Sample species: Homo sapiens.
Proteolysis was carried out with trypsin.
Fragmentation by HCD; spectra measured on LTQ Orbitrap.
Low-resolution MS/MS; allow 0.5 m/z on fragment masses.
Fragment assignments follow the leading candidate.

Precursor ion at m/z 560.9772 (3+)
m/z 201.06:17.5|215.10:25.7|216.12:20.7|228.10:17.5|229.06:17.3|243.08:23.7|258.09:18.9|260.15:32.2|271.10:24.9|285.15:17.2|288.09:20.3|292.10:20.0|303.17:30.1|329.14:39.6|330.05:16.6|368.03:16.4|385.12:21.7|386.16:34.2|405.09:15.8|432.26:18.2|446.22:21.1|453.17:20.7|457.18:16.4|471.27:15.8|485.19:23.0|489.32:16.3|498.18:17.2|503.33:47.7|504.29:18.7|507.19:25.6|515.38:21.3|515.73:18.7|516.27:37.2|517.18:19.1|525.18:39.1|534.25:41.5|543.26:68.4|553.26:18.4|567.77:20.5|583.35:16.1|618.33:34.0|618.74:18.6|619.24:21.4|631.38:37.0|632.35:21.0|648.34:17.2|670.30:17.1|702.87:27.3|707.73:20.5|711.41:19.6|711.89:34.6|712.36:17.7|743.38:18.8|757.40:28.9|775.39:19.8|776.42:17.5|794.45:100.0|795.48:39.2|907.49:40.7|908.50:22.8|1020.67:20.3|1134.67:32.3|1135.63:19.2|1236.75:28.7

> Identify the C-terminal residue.
K, lysine.

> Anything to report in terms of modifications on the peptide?
No.

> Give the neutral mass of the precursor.
It comes to 1679.910 Da, via (m/z − 1.00728) × 3.

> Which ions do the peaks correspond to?
794.45 [y7+], 503.33 [y5+], 907.49 [y8+], 795.48 [y7+ M+1], 631.38 [y6+], 711.89 [y12++], 618.33 [y11++], 1134.67 [y10+], 260.15 [b2+], 303.17 [y3+], 757.40 [b6-NH3+], 243.08 [b2-NH3+], 908.50 [y8+ M+1], 446.22 [b3+], 567.77 [y10++], 1020.67 [y9+], 775.39 [y13++], 1135.63 [y10+ M+1], 504.29 [y5+ M+1], 432.26 [y4+], 285.15 [y3-H2O+]

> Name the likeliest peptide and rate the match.
MKWTNLLYKAEGVK 0.99

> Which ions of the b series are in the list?
b2 and b3.

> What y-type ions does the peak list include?
y3, y4, y5, y6, y7, y8, y9, y10, y11, y12 and y13.

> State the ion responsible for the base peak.
Assignment for m/z 794.45: y7+, i.e. the last 7 residues (YKAEGVK), charge 1+.